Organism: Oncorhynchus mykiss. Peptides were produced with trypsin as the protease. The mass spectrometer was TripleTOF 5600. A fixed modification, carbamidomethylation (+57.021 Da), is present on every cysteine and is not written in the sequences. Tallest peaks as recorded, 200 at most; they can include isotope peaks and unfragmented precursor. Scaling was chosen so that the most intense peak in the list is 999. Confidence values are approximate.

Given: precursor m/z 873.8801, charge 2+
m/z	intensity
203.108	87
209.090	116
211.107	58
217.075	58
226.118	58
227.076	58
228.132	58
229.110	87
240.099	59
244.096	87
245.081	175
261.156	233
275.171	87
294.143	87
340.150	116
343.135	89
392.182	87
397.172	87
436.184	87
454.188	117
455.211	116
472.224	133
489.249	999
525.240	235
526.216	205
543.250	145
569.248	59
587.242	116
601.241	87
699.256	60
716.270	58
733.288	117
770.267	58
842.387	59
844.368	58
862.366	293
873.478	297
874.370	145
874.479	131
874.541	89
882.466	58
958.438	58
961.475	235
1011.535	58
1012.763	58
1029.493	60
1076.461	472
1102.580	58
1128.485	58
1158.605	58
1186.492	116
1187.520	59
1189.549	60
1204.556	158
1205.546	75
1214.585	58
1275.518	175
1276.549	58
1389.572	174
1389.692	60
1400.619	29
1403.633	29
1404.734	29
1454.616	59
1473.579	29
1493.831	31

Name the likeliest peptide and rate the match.
EDLNAQDVEEDPMNK
Confidence: 99%

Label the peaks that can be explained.
244.096	internal-QD
245.081	b2
261.156	y2
340.150	b3-18
454.188	b4-18
472.224	y4-17
489.249	y4
525.240	b5-18
526.216	b5-17
543.250	b5
587.242	y5-17
844.368	y7-18
862.366	y7
1076.461	y9
1186.492	y10-18
1389.572	y12

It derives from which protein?
Eukaryotic translation initiation factor 3 subunit G (EIF3G, A0A8C7U6S7), residues 337 to 351.